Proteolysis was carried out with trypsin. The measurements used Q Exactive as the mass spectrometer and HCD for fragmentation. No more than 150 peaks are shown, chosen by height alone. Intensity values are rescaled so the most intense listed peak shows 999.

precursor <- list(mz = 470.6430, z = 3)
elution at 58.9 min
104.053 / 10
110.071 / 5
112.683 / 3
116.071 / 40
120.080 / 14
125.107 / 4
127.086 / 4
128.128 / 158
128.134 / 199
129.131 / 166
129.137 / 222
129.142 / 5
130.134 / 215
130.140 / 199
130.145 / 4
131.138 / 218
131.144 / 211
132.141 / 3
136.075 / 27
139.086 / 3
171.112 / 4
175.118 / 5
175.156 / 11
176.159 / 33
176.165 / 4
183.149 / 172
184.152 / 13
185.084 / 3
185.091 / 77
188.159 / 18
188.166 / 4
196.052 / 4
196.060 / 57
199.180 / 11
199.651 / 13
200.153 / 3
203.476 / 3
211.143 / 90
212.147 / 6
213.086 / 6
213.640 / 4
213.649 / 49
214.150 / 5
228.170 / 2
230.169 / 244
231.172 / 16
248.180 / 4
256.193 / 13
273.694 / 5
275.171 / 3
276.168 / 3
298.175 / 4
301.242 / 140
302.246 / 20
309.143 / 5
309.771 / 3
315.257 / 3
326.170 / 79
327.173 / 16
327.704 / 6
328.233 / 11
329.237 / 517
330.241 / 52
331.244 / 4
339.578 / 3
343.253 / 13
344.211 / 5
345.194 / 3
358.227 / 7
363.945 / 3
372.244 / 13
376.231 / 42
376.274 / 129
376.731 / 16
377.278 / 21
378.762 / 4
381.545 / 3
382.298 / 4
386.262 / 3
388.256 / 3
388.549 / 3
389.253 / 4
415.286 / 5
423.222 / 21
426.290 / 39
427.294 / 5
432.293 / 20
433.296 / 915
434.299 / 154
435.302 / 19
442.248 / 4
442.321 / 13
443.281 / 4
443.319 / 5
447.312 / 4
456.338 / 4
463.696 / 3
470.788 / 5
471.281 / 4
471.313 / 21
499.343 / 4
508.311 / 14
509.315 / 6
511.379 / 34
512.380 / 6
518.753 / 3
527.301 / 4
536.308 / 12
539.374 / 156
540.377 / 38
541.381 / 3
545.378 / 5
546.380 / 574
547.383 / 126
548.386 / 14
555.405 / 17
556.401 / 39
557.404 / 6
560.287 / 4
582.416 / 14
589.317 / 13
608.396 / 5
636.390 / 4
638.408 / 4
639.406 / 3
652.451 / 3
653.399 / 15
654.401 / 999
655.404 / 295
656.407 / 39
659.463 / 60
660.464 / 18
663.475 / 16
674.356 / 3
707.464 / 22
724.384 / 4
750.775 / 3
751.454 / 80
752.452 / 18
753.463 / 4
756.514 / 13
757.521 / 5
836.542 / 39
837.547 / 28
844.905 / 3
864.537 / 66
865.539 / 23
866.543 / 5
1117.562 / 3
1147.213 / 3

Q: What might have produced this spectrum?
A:
#1 [+229.1629]-VPLDPLIGK[+229.1629] - 99%

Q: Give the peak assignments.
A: y1 376.27, y2 433.30, y3 546.38, y3(2+) 273.69, y4 659.46, y5 756.51, y5(2+) 378.76, b1 329.24, b2 426.29, b3 539.37, b4 654.40, b5 751.45, b6 864.54, y2-H2O 415.29, b4-H2O 636.39, a1 301.24, a3 511.38, a6 836.54, int IG 171.11, int PL-CO 183.15, int DP-CO 185.09, int PL 211.14, int DP 213.09, int PLD 326.17, int PLDP 423.22, int PLDPL 536.31, cleaved tag 230.17, tag reporter 128.13, tag reporter 128.13, tag reporter 129.13, tag reporter 129.14, tag reporter 129.14, tag reporter 130.13, tag reporter 130.14, tag reporter 130.15, tag reporter 131.14, tag reporter 131.14, tag reporter M+1 132.14, int PL-CO M+1 184.15, int PL M+1 212.15, cleaved tag M+1 231.17, a1 M+1 302.25, int PLD M+1 327.17, b1 M+1 330.24, b1 M+2 331.24, y1 M+1 377.28, b2 M+1 427.29, y2 M+1 434.30, y2 M+2 435.30, a3 M+1 512.38, b3 M+1 540.38, b3 M+2 541.38, y3 M+1 547.38, y3 M+2 548.39, b4 M+1 655.40, b4 M+2 656.41, y4 M+1 660.46, b5 M+1 752.45, y5 M+1 757.52, a6 M+1 837.55, b6 M+1 865.54, b6 M+2 866.54

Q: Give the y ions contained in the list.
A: y1, y2, y3, y4 and y5.

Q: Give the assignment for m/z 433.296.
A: Ion: y2. m/z: 433.296. Corresponds to the last 2 residues (GK), charge 1+.

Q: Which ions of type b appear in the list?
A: b1, b2, b3, b4, b5 and b6.